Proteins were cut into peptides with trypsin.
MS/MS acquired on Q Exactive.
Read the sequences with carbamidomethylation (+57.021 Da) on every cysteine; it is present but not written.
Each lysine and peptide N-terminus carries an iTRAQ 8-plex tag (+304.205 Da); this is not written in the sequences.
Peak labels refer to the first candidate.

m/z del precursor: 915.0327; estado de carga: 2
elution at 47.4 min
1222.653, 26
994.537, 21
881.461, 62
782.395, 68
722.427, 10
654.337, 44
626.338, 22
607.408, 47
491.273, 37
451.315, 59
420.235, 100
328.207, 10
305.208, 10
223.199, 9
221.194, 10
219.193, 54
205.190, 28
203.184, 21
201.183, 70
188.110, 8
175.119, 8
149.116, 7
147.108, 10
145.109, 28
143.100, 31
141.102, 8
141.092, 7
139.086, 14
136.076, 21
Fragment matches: 451.315 [y1], 607.408 [y3], 722.427 [y4], 420.235 [b1], 491.273 [b2], 654.337 [b3], 782.395 [b4], 881.461 [b5], 994.537 [b6], 1222.653 [b8], 626.338 [a3], 136.076 [immonium Y], 305.208 [whole tag]
Leading candidate: DAYQVILDGVK
Match confidence: 99%
Mods: only the fixed ones | Molecular formula: C69[13C]14H137N19[15N]2O24 | Precursor mass error: -2.6 ppm | Intensity explained: 62% | Precursor neutral mass: 1828.051 Da